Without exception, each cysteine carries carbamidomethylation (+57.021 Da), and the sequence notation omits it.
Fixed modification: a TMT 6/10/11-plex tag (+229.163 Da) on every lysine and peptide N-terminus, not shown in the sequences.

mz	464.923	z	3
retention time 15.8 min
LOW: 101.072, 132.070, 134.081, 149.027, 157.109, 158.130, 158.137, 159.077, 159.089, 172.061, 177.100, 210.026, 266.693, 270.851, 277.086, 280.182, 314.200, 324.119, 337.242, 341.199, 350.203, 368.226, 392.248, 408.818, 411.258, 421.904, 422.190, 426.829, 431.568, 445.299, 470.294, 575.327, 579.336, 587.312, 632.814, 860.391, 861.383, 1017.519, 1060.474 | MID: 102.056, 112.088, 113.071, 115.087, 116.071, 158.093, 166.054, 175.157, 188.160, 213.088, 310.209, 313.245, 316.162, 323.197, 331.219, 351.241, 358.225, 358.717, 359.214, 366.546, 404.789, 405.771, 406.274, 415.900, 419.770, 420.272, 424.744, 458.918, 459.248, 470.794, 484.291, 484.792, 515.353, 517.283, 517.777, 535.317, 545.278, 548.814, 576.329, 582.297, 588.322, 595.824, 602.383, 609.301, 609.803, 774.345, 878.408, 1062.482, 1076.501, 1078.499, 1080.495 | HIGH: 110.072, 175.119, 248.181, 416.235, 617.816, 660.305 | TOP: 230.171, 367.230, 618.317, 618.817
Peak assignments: y1 at 175.119; y2^2 at 266.693; y3^2 at 310.209; y4^2 at 367.230; y5^2 at 424.744; y7^2 at 517.777; b1 at 359.214; b2 at 416.235; b3 at 545.278; b4 at 660.305; b5 at 774.345; b6 at 861.383; y1-H2O at 157.109; y1-NH3 at 158.093; y2-NH3 at 515.353; y3-NH3 at 602.383; y4-H2O^2 at 358.225; y4-NH3^2 at 358.717; y7-NH3 at 1017.519; a1 at 331.219; a3 at 517.283; p-H2O^3 at 458.918; p-NH3^3 at 459.248; Imm-E at 102.056; Imm-R-NH3 at 112.088; whole tag at 230.171
Candidate: EGEDNSKR, probability 0.99
Molecular formula: C51[13C]8H99N15[15N]2O21; Monoisotopic mass: 1391.7411 Da; Explained intensity: 44%; Backbone bonds with an ion: 7 of 7; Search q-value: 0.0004; Observed mass: 1391.747 Da; Stretches of unproven order: none

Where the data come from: Source organism: Mus musculus. Sample details: material: pancreatic islets; extract: acyl-RAC palmitoylated protein enrichment. Digestion: trypsin. The instrument used was Q Exactive HF.